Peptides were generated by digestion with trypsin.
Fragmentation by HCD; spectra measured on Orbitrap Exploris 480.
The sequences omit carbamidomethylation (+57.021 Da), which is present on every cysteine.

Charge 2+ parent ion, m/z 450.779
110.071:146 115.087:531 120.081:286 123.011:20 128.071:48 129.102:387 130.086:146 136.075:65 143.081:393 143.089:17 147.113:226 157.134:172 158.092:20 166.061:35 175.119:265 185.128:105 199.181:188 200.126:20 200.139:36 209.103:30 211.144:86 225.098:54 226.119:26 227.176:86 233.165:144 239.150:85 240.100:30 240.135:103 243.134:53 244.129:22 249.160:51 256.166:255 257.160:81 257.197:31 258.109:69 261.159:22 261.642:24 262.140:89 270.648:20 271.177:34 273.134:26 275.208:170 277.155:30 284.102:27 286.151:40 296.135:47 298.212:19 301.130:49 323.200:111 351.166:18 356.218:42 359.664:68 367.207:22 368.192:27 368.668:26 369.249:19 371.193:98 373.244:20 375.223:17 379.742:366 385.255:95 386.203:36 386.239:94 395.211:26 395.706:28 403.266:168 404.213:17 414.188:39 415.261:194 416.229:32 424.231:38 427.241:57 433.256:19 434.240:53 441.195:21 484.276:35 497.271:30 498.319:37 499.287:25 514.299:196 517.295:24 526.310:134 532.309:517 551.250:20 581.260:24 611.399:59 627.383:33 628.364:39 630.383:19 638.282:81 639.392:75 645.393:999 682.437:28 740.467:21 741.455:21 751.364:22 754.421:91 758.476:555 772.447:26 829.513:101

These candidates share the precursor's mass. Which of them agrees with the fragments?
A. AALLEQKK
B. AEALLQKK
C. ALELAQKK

Answer: A
Per candidate, the matched b and y ions number 13 for A, 5 for B and 6 for C.

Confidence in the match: high
Fragment assignments: 147.113 is y1, 275.208 is y2, 403.266 is y3, 532.309 is y4, 645.393 is y5, 323.200 is y5++, 758.476 is y6, 379.742 is y6++, 829.513 is y7, 415.261 is y7++, 143.081 is b2, 256.166 is b3, 369.249 is b4, 129.102 is y1-H2O, 130.086 is y1-NH3, 257.197 is y2-H2O, 385.255 is y3-H2O, 386.239 is y3-NH3, 514.299 is y4-H2O, 627.383 is y5-H2O, 628.364 is y5-NH3, 740.467 is y6-H2O, 741.455 is y6-NH3, 115.087 is a2, 157.134 is AL-CO internal, 185.128 is AL internal, 199.181 is LL-CO internal, 227.176 is LL internal, 240.100 is EQ-H2O internal, 243.134 is LE internal, 257.160 is QK internal, 258.109 is EQ internal, 298.212 is ALL internal, 356.218 is LLE internal, 368.192 is EQK-H2O internal, 371.193 is LEQ internal, 386.203 is EQK internal, 484.276 is LLEQ internal, 499.287 is LEQK internal